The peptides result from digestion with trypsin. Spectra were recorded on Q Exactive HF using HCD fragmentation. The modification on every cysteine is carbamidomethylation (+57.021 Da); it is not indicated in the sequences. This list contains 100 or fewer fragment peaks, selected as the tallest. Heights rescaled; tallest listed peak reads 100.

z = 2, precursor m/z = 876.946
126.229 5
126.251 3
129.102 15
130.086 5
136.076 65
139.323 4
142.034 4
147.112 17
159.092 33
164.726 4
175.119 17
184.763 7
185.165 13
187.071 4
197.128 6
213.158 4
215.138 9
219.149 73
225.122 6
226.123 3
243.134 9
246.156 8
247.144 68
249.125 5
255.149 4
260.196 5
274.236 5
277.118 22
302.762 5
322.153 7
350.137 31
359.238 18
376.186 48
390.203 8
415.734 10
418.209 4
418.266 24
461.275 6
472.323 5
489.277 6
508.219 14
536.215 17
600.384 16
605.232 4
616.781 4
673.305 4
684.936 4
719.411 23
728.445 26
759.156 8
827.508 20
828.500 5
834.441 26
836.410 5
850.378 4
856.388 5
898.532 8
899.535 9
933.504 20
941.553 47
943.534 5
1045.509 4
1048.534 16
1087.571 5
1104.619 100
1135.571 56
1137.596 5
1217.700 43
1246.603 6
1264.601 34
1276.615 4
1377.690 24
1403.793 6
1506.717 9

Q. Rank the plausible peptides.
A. VFELESDVDGMISAIK 0.90

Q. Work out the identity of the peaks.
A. {"129.102": "y1-H2O", "130.086": "y1-NH3", "147.112": "y1", "219.149": "a2", "247.144": "b2", "260.196": "y2", "376.186": "b3", "390.203": "internal FEL", "418.266": "y4", "461.275": "a4", "489.277": "b4", "719.411": "y7", "834.441": "y8", "933.504": "y9", "1048.534": "y10", "1135.571": "y11", "1246.603": "y12-H2O", "1264.601": "y12", "1377.690": "y13", "1506.717": "y14"}

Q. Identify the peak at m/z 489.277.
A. Ion: b4. m/z: 489.277. Corresponds to the first 4 residues (VFEL), charge 1+.

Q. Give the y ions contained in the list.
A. y1, y2, y4, y7, y8, y9, y10, y11, y12, y13 and y14.

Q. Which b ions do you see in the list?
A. b2, b3 and b4.